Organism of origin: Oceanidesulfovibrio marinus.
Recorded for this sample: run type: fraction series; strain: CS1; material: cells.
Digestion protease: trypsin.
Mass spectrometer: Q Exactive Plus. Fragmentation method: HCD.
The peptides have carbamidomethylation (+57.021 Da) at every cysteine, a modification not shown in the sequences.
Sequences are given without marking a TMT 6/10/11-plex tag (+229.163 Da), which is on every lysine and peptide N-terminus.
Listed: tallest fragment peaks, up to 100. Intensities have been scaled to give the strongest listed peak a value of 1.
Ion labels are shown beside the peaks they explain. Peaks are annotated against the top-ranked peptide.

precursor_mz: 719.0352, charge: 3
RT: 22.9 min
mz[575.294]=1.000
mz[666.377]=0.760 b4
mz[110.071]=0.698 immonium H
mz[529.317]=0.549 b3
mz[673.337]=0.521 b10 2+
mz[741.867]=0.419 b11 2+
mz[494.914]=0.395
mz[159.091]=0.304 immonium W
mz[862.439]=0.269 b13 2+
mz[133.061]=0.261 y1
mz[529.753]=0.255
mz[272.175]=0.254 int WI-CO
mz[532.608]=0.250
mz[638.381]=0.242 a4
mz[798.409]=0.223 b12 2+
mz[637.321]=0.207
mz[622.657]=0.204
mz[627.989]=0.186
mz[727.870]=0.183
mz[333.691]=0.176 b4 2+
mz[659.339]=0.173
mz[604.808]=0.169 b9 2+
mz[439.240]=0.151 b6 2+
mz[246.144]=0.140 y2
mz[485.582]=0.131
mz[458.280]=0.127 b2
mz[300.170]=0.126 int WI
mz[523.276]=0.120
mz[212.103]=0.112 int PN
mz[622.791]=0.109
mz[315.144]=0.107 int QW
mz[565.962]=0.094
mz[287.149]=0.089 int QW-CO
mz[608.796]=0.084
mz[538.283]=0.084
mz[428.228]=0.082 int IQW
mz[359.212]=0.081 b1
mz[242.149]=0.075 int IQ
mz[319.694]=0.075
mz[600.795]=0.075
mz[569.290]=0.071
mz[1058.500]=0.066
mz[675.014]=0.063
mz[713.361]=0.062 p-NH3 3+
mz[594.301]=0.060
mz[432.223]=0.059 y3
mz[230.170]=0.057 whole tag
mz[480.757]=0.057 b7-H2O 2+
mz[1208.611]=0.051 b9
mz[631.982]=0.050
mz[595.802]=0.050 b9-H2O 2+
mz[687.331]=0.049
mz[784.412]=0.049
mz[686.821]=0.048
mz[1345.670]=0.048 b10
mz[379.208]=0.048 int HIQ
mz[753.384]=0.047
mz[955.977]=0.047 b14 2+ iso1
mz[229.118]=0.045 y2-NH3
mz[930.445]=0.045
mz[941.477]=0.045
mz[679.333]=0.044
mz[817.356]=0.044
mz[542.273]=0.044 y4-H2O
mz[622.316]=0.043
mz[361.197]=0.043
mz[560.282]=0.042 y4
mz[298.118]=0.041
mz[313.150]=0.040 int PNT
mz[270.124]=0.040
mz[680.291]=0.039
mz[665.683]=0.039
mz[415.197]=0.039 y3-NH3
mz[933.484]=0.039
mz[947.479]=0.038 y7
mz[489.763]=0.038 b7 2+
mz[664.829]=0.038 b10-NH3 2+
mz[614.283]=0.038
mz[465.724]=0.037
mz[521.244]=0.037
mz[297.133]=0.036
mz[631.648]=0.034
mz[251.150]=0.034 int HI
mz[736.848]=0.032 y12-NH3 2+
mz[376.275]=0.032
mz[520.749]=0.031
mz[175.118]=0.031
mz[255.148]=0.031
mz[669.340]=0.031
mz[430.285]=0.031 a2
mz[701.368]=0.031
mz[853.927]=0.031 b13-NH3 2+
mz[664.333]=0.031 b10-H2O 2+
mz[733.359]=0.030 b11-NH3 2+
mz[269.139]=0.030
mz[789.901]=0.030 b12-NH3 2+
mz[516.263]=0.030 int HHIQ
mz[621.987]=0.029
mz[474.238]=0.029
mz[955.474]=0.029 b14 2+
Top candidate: EVAHPNTTEHHIQWIN (almost certain)
Modifications: only the fixed ones | Chemical formula: C93[13C]4H144N27[15N]O28 | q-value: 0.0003 | Observed mass: 2154.084 Da | Termini: one end was not made by the enzyme | Residues the ladder does not order: P5-N6, T8-E9